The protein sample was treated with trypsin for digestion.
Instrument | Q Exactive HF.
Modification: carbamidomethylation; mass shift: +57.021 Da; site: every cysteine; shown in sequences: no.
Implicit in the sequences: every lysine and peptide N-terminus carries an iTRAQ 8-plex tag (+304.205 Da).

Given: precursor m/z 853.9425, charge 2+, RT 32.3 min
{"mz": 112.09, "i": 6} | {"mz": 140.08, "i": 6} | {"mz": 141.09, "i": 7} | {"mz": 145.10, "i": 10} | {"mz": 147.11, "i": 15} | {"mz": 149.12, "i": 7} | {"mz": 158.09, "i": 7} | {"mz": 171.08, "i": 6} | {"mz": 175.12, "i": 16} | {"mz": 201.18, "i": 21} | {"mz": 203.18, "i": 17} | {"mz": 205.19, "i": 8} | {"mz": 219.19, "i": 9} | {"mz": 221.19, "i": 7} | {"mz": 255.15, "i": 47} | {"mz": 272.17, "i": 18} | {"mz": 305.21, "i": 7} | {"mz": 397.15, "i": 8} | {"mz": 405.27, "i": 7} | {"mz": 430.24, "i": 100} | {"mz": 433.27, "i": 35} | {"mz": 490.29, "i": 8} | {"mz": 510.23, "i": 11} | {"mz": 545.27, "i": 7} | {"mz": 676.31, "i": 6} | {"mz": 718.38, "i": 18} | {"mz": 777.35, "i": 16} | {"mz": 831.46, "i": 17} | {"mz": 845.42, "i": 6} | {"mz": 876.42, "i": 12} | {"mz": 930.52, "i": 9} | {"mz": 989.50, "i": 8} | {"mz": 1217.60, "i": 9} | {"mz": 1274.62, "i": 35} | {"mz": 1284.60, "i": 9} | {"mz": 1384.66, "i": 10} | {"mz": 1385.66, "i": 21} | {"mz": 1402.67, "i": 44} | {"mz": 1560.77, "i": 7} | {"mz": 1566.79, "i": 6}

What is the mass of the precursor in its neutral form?
Subtract 1.00728 from the m/z and multiply the result by 2: 1705.870 Da.

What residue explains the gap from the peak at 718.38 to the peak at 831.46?
The interval measures 113.08 and matches leucine or isoleucine (L/I), residue mass 113.08.

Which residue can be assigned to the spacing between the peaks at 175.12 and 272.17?
The distance between the peaks is 97.05, which fits the residue mass of proline (P), 97.05.

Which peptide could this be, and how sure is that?
#1 QGGGNLVTMN[Deamidated]SAPR | 0.99

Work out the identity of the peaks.
ion	m/z
immonium R-17	112.09
y1-17	158.09
y1	175.12
y2-17	255.15
y2	272.17
a1	405.27
y4	430.24
b1	433.27
b2	490.29
y5	545.27
y6	676.31
b5	718.38
y7	777.35
b6	831.46
p-17^2+	845.42
y8	876.42
b7	930.52
y9	989.50
y12	1217.60
y13	1274.62

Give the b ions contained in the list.
b1, b2, b5, b6 and b7.